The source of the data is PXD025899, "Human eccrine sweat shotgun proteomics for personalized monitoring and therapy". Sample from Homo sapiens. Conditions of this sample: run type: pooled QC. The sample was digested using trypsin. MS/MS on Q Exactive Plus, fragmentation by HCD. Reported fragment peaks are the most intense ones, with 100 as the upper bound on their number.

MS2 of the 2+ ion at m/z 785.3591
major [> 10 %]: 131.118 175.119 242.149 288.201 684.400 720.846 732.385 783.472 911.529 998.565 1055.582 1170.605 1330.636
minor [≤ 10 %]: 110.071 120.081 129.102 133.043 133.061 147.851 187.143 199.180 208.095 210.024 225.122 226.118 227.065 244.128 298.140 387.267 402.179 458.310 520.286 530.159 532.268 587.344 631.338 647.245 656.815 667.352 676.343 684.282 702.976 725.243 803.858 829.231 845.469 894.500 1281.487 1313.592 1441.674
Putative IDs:
1. DQDGDGHITVDELR (high)
Mods: none; Chemical formula: C63H100N20O27; Theoretical neutral mass: 1568.7067 Da; Bonds covered: 7 of 13; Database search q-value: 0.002; Taxon: Homo sapiens; Order not shown by the fragments: D1-D5, G6-H7, D11-E12
Assignments: 110.071 immonium H; 175.119 y1; 227.065 b2-NH3; 288.201 y2; 520.286 y9++; 532.268 y4; 631.338 y5; 725.243 b7; 732.385 y6; 845.469 y7